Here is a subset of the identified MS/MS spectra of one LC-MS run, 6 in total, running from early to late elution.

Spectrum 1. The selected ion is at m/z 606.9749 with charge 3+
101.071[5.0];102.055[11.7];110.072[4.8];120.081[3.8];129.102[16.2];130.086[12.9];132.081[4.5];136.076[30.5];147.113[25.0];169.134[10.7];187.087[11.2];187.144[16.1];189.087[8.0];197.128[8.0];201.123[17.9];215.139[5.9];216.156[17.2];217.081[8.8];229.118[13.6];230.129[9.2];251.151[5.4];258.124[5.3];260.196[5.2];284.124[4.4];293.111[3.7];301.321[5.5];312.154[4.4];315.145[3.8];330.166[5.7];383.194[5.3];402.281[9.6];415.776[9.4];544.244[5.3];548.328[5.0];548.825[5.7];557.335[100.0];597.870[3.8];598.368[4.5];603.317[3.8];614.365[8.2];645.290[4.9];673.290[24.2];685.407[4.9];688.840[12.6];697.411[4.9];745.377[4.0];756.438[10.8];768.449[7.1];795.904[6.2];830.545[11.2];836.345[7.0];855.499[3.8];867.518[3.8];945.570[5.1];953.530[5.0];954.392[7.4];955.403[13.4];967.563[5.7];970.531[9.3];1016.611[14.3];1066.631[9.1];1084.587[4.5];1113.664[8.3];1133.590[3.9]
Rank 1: VETIGDAYCVASGLHRK
Probability: 99%
Chemical formula: C78H127N23O25S
Error: -3.6 ppm
Share of listed intensity explained: 31%
Precursor neutral mass: 1817.903 Da
Residues the ladder does not order: V1-E2, G5-A7, S12-R16
Ions assigned: 102.055 [immonium E] | 110.072 [immonium H] | 129.102 [y1-H2O] | 130.086 [y1-NH3] | 136.076 [immonium Y] | 147.113 [y1] | 201.123 [a2] | 229.118 [b2] | 312.154 [b3-H2O] | 330.166 [b3] | 688.840 [y13++] | 697.411 [y6] | 745.377 [y14++] | 768.449 [y7] | 795.904 [y15++] | 867.518 [y8] | 970.531 [y9] | 1133.590 [y10]
Probably co-isolated: VPADIRLTSIK, 2+, precursor 606.87. Ions: 197.128 [b2] | 260.196 [y2] | 383.194 [b4] | 830.545 [y7] | 945.570 [y8] | 1016.611 [y9] | 1066.631 [b10] | 1113.664 [y10]

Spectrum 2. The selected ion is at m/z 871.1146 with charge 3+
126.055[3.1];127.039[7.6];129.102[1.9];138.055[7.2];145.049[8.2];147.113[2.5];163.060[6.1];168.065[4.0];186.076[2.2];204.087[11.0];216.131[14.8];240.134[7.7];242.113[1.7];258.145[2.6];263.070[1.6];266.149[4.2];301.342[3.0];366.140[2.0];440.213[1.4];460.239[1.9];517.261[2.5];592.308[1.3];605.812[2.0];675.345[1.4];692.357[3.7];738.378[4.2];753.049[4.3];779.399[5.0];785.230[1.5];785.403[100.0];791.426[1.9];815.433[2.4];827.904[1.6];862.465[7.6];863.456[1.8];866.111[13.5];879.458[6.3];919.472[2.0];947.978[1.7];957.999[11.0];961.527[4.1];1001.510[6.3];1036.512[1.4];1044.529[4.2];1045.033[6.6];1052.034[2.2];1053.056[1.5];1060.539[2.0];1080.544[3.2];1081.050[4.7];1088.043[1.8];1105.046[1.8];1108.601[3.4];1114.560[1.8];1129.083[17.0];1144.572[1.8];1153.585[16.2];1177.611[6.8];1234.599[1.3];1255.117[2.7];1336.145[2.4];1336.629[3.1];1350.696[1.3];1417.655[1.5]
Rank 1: GSLPPASSPTSPALPRSEPPPAGPSEK
Probability: 90%
Chemical formula: C114H183N31O39
Error: -2.7 ppm
Share of listed intensity explained: 53%
Precursor neutral mass: 2610.322 Da
Residues the ladder does not order: G1-L3, P9-S11, P12-E18, P19-A22, P24-E26
Ions assigned: 129.102 [y1-H2O] | 147.113 [y1] | 240.134 [b3-H2O] | 242.113 [internal GPS] | 258.145 [b3] | 266.149 [internal PPA] | 440.213 [internal PPASS] | 460.239 [y4] | 517.261 [y5] | 592.308 [b7-H2O] | 785.403 [y24+++] | 815.433 [y16++] | 879.458 [y9] | 957.999 [y19++] | 1001.510 [y20++] | 1036.512 [y21-NH3++] | 1045.033 [y21++] | 1080.544 [y22++] | 1081.050 [y22++ M+1] | 1129.083 [y23++] | 1177.611 [y24++] | 1234.599 [y12-NH3]

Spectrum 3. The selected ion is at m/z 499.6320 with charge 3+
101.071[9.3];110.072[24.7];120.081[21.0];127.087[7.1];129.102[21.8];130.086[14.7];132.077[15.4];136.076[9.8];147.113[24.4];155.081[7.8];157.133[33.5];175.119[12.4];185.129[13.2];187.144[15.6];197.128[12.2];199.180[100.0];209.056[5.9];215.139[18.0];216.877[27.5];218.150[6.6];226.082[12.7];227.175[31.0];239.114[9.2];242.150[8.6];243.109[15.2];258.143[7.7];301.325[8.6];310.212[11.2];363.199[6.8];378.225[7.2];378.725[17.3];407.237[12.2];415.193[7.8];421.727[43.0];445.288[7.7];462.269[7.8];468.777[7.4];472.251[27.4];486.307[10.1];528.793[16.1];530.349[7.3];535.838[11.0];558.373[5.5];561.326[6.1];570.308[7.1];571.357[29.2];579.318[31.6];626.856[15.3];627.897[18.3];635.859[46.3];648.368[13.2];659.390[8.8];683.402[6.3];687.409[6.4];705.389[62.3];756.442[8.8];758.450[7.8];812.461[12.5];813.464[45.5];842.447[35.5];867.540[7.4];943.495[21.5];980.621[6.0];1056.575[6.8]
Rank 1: LILTLTHGSVVSTR
Probability: 99%
Chemical formula: C66H117N19O20
Error: +1.3 ppm
Share of listed intensity explained: 52%
Precursor neutral mass: 1495.874 Da
Residues the ladder does not order: S12-T13
Ions assigned: 110.072 [immonium H] | 175.119 [y1] | 187.144 [internal LT-CO] | 197.128 [internal LT-H2O] | 199.180 [a2] | 215.139 [internal LT] | 227.175 [b2] | 239.114 [internal TH] | 363.199 [y3] | 421.727 [y8++] | 462.269 [y4] | 468.777 [b9++] | 472.251 [y9++] | 528.793 [y10++] | 570.308 [y11-H2O++] | 579.318 [y11++] | 626.856 [y12-H2O++] | 635.859 [y12++] | 648.368 [y6] | 683.402 [y13-H2O++] | 705.389 [y7] | 842.447 [y8] | 943.495 [y9] | 1056.575 [y10]

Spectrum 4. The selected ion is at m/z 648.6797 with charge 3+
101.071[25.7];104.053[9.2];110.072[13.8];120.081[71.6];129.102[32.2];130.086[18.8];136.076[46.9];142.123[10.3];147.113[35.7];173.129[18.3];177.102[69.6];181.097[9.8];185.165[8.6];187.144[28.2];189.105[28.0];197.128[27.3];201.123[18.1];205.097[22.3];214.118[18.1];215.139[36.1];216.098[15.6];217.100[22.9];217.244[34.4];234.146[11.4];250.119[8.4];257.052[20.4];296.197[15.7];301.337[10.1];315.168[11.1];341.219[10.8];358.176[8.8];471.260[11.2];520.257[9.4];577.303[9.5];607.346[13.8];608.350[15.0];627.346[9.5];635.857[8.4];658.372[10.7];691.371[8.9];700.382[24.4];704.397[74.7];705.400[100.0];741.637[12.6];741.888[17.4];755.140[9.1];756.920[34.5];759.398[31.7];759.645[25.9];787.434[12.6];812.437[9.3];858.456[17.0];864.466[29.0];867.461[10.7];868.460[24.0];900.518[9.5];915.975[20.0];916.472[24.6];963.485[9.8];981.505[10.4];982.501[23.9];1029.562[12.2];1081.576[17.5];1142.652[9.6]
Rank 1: LCSQLEQLELENRQLK
Probability: 99%
Chemical formula: C82H142N24O28S
Error: +1.4 ppm
Share of listed intensity explained: 27%
Precursor neutral mass: 1943.017 Da
Residues the ladder does not order: S3-Q4, E11-L15
Ions assigned: 101.071 [immonium Q] | 129.102 [y1-H2O] | 130.086 [y1-NH3] | 147.113 [y1] | 189.105 [a2] | 217.100 [b2] | 627.346 [y10-NH3++] | 635.857 [y10++] | 691.371 [y11-H2O++] | 700.382 [y11++] | 756.920 [y12++] | 787.434 [y6] | 812.437 [y13-NH3++] | 864.466 [y14++] | 900.518 [y7] | 915.975 [y15++] | 916.472 [y15++ M+1] | 1029.562 [y8] | 1142.652 [y9]
Probably co-isolated: ITVNYPPYISK, 2+, precursor 647.86. Ions: 215.139 [b2] | 234.146 [y2] | 607.346 [y5] | 704.397 [y6] | 867.461 [y7] | 981.505 [y8]

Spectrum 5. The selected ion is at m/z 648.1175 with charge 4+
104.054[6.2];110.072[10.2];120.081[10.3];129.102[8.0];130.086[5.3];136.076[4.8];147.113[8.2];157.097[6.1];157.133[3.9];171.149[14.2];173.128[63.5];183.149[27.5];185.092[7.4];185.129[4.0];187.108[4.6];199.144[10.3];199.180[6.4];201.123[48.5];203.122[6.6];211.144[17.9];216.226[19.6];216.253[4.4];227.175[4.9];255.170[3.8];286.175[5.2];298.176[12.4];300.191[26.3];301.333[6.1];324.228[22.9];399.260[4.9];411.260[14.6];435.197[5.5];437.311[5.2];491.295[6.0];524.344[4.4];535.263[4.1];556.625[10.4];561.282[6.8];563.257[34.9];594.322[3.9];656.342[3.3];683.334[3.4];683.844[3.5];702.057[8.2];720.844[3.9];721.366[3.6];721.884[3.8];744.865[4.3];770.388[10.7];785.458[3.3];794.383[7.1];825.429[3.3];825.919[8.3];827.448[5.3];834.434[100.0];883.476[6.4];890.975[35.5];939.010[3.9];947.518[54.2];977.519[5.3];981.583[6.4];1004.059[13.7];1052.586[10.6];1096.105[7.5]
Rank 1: SIVVSPILIPENQRQPFPRDVGK
Probability: 90%
Chemical formula: C117H193N33O33
Error: -1.1 ppm
Share of listed intensity explained: 75%
Precursor neutral mass: 2588.441 Da
Residues the ladder does not order: S1-I2, P10-G22
Ions assigned: 120.081 [immonium F] | 129.102 [y1-H2O] | 130.086 [y1-NH3] | 147.113 [y1] | 157.097 [internal VG] | 171.149 [internal VV-CO] | 173.128 [a2] | 183.149 [internal PI-CO] | 185.092 [internal SP] | 187.108 [y2-NH3] | 199.144 [internal VV] | 199.180 [internal IL-CO] | 201.123 [b2] | 211.144 [internal PI] | 227.175 [internal IL] | 286.175 [y3-NH3] | 298.176 [internal SPI] | 300.191 [b3] | 324.228 [internal PIL] | 399.260 [b4] | 411.260 [internal SPIL] | 437.311 [internal PILI] | 556.625 [y14+++] | 594.322 [y15+++] | 702.057 [y18+++] | 825.429 [y14-H2O++] | 825.919 [y14-NH3++] | 834.434 [y14++] | 890.975 [y15++] | 939.010 [y16-NH3++] | 947.518 [y16++] | 1004.059 [y17++] | 1052.586 [y18++] | 1096.105 [y19++]

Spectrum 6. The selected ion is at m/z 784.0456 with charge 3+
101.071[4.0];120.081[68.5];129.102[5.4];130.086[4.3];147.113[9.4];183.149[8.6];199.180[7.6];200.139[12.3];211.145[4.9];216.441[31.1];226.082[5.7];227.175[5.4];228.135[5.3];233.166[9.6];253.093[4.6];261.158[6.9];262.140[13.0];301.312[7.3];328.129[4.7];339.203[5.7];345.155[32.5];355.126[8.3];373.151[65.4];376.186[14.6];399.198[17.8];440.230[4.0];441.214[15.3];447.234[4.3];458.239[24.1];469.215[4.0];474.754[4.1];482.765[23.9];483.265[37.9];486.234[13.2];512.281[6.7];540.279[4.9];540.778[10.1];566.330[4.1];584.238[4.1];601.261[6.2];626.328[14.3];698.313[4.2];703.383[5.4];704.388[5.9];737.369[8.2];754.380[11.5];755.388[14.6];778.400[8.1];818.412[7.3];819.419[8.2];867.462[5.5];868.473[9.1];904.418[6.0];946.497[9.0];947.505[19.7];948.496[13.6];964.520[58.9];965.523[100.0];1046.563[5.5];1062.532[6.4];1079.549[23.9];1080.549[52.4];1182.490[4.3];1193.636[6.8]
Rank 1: LLEAAEQLAQTGECDPEEIYK
Probability: 90%
Chemical formula: C101H160N24O38S
Error: +4.4 ppm
Share of listed intensity explained: 9%
Precursor neutral mass: 2349.115 Da
Residues the ladder does not order: E3-Q7, A9-T11, G12-D15, P16-Y20
Ions assigned: 101.071 [immonium Q] | 129.102 [y1-H2O] | 130.086 [y1-NH3] | 147.113 [y1] | 199.180 [a2] | 227.175 [b2] | 737.369 [b7-H2O] | 755.388 [b7] | 778.400 [y6] | 868.473 [b8] | 1182.490 [y10]

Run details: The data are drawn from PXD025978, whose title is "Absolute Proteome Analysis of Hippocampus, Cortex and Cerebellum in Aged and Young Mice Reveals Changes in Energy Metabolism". The sample was prepared from Mus musculus. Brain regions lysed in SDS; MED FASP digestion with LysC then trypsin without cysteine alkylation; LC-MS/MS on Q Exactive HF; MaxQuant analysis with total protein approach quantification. enzyme=trypsin. Instrument: Q Exactive HF (fragmentation by HCD).